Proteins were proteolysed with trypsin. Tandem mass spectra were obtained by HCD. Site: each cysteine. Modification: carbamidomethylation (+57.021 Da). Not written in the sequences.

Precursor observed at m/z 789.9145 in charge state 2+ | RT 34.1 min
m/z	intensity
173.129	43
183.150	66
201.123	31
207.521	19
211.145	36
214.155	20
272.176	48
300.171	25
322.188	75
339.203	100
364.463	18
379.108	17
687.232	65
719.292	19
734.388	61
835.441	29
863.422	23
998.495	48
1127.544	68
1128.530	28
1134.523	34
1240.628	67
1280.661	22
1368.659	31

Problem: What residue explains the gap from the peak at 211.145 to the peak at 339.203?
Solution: The gap amounts to 128.058; the matching residue is glutamine (Q) at residue mass 128.059.

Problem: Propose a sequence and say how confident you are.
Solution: PLQIEYTPVTDFR 0.99

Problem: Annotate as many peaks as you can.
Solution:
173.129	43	int VT-CO
183.150	66	a(2)
201.123	31	int VT
207.521	19	?
211.145	36	b(2)
214.155	20	?
272.176	48	?
300.171	25	?
322.188	75	y(2)
339.203	100	b(3)
364.463	18	?
379.108	17	?
687.232	65	?
719.292	19	?
734.388	61	y(6)
835.441	29	y(7)
863.422	23	?
998.495	48	y(8)
1127.544	68	y(9)
1128.530	28	?
1134.523	34	?
1240.628	67	y(10)
1280.661	22	?
1368.659	31	?

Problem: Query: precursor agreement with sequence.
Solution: Taking 789.9118 as the calculated m/z, the error equals +3.5 ppm.

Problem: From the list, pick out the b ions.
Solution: b2 and b3.

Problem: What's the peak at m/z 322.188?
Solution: mz=322.188; ion=y(2); description=the last 2 residues (FR), charge 1+

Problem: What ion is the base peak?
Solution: m/z: 339.203 | Ion: b(3) | Description: the first 3 residues (PLQ), charge 1+